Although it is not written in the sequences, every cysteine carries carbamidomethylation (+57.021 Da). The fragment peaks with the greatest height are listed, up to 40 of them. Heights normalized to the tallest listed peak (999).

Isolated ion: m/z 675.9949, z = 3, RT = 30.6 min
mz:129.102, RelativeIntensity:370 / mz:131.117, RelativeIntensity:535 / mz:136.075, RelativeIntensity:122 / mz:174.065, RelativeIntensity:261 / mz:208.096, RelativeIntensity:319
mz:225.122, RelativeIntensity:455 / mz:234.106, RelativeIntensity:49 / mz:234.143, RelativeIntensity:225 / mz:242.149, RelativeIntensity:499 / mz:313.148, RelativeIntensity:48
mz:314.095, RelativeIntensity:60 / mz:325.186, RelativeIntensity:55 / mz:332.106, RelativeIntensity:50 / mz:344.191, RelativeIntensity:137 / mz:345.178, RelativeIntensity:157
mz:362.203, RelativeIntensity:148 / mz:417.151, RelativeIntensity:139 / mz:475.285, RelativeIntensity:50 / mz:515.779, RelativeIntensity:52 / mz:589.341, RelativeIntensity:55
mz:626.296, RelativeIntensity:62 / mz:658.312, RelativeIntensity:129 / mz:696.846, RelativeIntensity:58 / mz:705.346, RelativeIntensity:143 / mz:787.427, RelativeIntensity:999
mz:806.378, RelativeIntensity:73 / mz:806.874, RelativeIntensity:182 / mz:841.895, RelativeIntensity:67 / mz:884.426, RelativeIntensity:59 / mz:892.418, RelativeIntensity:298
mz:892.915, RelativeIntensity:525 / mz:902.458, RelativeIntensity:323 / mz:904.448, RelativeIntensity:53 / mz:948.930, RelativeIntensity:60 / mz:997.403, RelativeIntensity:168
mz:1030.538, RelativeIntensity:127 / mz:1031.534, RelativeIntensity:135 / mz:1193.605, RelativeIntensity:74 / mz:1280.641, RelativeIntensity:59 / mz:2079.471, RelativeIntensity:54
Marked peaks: y2 234.143 | y3 362.203 | y4 475.285 | y7 787.427 | y8 902.458 | y9 1030.538 | y9 2+ 515.779 | y10 1193.605 | y11 1280.641 | y12 2+ 705.346 | y14 2+ 806.378 | y15 2+ 841.895 | y16 2+ 892.418 | b2 242.149 | y1-H2O 129.102 | y3-H2O 344.191 | y3-NH3 345.178 | b2-NH3 225.122 | b3-H2O 325.186 | int PTN 313.148 | int SDE-H2O 314.095 | int SDE 332.106 | Y immonium 136.075 | y14 2+ 13C 806.874 | y16 2+ 13C 892.915 | y9 13C 1031.534
Proposed peptides:
- LQTASDESYKDPTNIQSK at M+1 - 90%
Modified residues: none; Formula: C85H137N23O34; Calculated mass: 2023.9698 Da; Cleavages seen: 12 of 17; Protein: Spectrin alpha chain, non-erythrocytic 1 (SPTAN1, Q13813); Residues whose order the peaks leave open: L1-Q2, S5-D6, P12-N14, S17-K18

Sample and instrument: Species: Homo sapiens. The peptides result from digestion with trypsin. Fragmentation technique: HCD.